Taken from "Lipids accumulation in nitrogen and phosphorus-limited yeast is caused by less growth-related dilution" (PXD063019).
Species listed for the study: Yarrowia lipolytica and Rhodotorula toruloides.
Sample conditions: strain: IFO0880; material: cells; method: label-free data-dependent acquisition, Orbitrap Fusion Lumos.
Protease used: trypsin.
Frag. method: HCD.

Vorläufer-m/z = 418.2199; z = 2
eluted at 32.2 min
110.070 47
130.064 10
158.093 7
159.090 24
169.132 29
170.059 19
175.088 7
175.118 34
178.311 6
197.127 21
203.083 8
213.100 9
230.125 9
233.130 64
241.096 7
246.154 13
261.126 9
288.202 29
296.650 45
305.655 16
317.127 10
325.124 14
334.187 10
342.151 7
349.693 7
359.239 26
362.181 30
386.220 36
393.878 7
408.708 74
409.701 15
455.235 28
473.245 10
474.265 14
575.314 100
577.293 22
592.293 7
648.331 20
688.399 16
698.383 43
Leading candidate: M(ox)ITDLAR
Certainty: firm
Molecular formula: C34H62N10O12S | Calculated monoisotopic mass: 834.4269 Da | Bonds covered: 6 of 6 | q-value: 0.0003 | Measured neutral mass: 834.425 Da | Order not fixed by the main ion series: none
Assignments:
110.070 47 (?)
130.064 10 (?)
158.093 7 (y(1)-NH3)
159.090 24 (?)
169.132 29 (?)
170.059 19 (?)
175.088 7 (?)
175.118 34 (y(1))
178.311 6 (?)
197.127 21 (b(2)-CH4SO)
203.083 8 (?)
213.100 9 (?)
230.125 9 (?)
233.130 64 (a(2))
241.096 7 (?)
246.154 13 (y(2))
261.126 9 (b(2))
288.202 29 (?)
296.650 45 (?)
305.655 16 (?)
317.127 10 (?)
325.124 14 (?)
334.187 10 (?)
342.151 7 (?)
349.693 7 (?)
359.239 26 (y(3))
362.181 30 (?)
386.220 36 (p-CH4SO++)
393.878 7 (?)
408.708 74 (?)
409.701 15 (p-NH3++)
455.235 28 (?)
473.245 10 (?)
474.265 14 (y(4))
575.314 100 (y(5))
577.293 22 (?)
592.293 7 (?)
648.331 20 (?)
688.399 16 (y(6))
698.383 43 (?)